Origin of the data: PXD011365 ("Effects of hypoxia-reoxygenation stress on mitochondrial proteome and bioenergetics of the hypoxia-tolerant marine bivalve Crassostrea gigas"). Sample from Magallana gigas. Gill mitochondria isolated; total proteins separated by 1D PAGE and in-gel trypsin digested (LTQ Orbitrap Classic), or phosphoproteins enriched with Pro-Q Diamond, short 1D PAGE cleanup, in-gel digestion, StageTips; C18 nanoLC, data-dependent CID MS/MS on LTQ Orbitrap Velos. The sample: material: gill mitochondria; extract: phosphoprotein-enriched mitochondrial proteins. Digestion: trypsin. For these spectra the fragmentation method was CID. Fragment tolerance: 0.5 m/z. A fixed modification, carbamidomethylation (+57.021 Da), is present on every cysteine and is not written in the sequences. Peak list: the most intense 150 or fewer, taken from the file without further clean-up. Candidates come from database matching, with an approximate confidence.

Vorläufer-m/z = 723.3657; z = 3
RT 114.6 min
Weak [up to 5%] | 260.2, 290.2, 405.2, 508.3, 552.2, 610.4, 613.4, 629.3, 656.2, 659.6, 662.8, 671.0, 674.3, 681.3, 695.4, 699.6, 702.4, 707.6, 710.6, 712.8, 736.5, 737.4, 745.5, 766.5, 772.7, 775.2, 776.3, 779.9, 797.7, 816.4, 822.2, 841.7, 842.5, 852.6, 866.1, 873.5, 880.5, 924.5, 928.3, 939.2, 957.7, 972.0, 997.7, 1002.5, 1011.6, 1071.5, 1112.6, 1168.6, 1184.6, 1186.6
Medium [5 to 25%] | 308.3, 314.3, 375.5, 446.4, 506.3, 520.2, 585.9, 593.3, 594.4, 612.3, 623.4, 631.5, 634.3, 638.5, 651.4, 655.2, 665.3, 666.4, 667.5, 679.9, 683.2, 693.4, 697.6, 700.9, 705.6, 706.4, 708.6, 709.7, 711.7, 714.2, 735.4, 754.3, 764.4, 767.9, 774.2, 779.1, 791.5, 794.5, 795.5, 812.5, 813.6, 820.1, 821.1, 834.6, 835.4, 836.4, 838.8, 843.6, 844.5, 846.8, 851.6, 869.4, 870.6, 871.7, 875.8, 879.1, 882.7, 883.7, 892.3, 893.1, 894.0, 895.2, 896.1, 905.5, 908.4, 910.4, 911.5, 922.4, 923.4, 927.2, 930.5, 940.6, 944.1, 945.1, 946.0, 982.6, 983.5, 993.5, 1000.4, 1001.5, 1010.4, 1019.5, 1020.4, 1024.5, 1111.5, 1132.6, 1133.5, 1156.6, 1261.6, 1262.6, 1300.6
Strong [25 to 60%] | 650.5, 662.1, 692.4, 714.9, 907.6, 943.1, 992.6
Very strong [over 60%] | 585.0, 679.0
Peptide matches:
1. AIVAGAESLGMPPMVHGMFPR, 0.98
Modified residues: none
Calculated mass: 2167.0741 Da
Precursor error: +0.6 ppm
Matched intensity: 34%
Bonds covered: 10 of 20
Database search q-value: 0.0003
Protein: Ubiquinone biosynthesis protein (A0A8W8JBB9)
Position in protein: 92-112
Species: Magallana gigas
Neutral mass: 2167.075 Da
Fragment ions: y10++ at 585.0; b7 at 612.3; y11++ at 650.5; y19+++ at 662.1; y12++ at 679.0; y13++ at 735.4; y14++ at 779.1; b9-H2O at 794.5; b9-H2O 13C at 795.5; b9 at 812.5; b9 13C at 813.6; y7 or y15++ at 843.6; b10 at 869.4; b10 13C at 870.6; y16++ at 879.1; y17++ at 907.6; y18++ at 943.1; y19++ at 992.6; b11 at 1000.4; b11 13C at 1001.5; y9 at 1071.5; y10 at 1168.6